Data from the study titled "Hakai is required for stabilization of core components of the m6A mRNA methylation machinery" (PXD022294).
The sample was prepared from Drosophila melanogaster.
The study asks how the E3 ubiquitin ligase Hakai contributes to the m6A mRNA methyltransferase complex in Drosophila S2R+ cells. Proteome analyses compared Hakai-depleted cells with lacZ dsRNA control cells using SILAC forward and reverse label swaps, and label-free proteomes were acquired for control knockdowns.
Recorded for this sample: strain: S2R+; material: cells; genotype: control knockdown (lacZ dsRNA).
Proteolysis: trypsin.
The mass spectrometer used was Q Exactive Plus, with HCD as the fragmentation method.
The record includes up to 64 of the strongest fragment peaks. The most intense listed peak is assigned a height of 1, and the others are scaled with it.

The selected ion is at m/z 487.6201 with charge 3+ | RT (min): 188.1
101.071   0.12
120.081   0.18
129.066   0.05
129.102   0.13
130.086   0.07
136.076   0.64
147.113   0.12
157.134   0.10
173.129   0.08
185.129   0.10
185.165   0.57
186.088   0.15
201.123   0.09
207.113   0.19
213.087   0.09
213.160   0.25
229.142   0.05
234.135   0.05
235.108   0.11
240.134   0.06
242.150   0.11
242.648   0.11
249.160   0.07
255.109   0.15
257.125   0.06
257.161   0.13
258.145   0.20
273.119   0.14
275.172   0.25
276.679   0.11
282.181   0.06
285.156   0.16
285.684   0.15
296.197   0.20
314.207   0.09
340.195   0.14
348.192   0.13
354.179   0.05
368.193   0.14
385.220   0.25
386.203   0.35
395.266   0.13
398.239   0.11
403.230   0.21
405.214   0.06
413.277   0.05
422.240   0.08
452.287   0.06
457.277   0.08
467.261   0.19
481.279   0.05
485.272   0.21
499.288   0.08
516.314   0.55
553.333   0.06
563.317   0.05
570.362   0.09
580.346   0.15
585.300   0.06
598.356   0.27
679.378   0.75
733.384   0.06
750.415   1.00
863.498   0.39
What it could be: {"LVGQSIIAYLQQK": "near certain, 99%"}
Mods: none; Theoretical neutral mass: 1459.8399 Da; Share of listed intensity explained: 84%; Bond coverage: 10 of 12; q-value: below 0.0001; Species: Drosophila melanogaster; Neutral mass: 1459.838 Da
Peak identities:
101.071   0.12 Imm-Q
120.081   0.18 n/a
129.066   0.05 n/a
129.102   0.13 y1-18
130.086   0.07 y1-17
136.076   0.64 Imm-Y
147.113   0.12 y1
157.134   0.10 int IA-28
173.129   0.08 int SI-28
185.129   0.10 int IA
185.165   0.57 a2
186.088   0.15 int GQ
201.123   0.09 int SI
207.113   0.19 int AY-28
213.087   0.09 n/a
213.160   0.25 b2
229.142   0.05 n/a
234.135   0.05 n/a
235.108   0.11 int AY
240.134   0.06 n/a
242.150   0.11 int LQ
242.648   0.11 n/a
249.160   0.07 n/a
255.109   0.15 int GQS-18
257.125   0.06 int QQ
257.161   0.13 y2-18
258.145   0.20 y2-17
273.119   0.14 int GQS
275.172   0.25 y2
276.679   0.11 n/a
282.181   0.06 n/a
285.156   0.16 int VGQ
285.684   0.15 n/a
296.197   0.20 int SII-18
314.207   0.09 int SII
340.195   0.14 y5^2
348.192   0.13 int IAY
354.179   0.05 n/a
368.193   0.14 n/a
385.220   0.25 y3-18
386.203   0.35 y3-17
395.266   0.13 n/a
398.239   0.11 b4
403.230   0.21 y3
405.214   0.06 int YLQ
413.277   0.05 n/a
422.240   0.08 n/a
452.287   0.06 n/a
457.277   0.08 a5
467.261   0.19 b5-18
481.279   0.05 n/a
485.272   0.21 b5
499.288   0.08 y4-17
516.314   0.55 y4
553.333   0.06 n/a
563.317   0.05 n/a
570.362   0.09 a6
580.346   0.15 b6-18
585.300   0.06 n/a
598.356   0.27 b6
679.378   0.75 y5
733.384   0.06 y6-17
750.415   1.00 y6
863.498   0.39 y7